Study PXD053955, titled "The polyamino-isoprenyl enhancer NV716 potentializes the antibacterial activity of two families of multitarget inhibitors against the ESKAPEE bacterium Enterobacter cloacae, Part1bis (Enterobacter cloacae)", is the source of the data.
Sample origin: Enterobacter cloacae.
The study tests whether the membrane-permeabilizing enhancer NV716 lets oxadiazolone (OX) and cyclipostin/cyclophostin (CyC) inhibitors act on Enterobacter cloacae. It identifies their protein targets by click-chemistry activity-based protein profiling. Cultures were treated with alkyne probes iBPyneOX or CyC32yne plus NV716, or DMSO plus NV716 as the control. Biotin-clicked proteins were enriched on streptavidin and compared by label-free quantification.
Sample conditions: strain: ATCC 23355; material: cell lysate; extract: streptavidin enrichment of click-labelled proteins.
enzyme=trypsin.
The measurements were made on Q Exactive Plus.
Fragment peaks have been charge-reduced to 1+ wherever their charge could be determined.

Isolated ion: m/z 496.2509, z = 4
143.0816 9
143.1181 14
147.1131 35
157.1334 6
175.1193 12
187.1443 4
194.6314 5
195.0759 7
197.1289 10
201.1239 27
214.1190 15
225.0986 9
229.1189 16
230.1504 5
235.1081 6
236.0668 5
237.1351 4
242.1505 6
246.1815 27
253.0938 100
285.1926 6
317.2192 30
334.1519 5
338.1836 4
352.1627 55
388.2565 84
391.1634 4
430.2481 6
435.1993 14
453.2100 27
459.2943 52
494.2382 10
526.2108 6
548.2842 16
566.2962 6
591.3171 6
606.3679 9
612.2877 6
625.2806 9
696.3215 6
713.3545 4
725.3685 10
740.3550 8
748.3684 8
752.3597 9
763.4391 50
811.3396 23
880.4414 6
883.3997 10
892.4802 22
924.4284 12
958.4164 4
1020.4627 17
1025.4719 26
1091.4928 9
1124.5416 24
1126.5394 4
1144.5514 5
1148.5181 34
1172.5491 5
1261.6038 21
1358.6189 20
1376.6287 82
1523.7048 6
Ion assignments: 147.1131 = y1 | 246.1815 = y2 | 317.2192 = y3 | 388.2565 = y4 | 194.6314 = y4++ | 459.2943 = y5 | 230.1504 = y5++ | 606.3679 = y6 | 253.0938 = b2 | 352.1627 = b3 | 453.2100 = b4 | 566.2962 = b5 | 752.3597 = b7 | 883.3997 = b8 | 1020.4627 = b9 | 1091.4928 = b10 | 1148.5181 = b11 | 1261.6038 = b12 | 1376.6287 = b13 | 1523.7048 = b14 | 334.1519 = b3-H2O | 435.1993 = b4-H2O | 548.2842 = b5-H2O | 1358.6189 = b13-H2O | 225.0986 = a2 | 143.0816 = internal AA | 201.1239 = internal VT | 214.1190 = internal AAA | 229.1189 = internal LD | 237.1351 = internal HV | 242.1505 = internal AGL | 338.1836 = internal HVT
Top hit: DHVTLGEMHAGLDFAAAVK (firm, 99%)
PTMs: none
Molecular formula: C87H136N24O27S
Precursor error: +0.9 ppm
Explained intensity: 70%
Backbone bonds with an ion: 16 of 18
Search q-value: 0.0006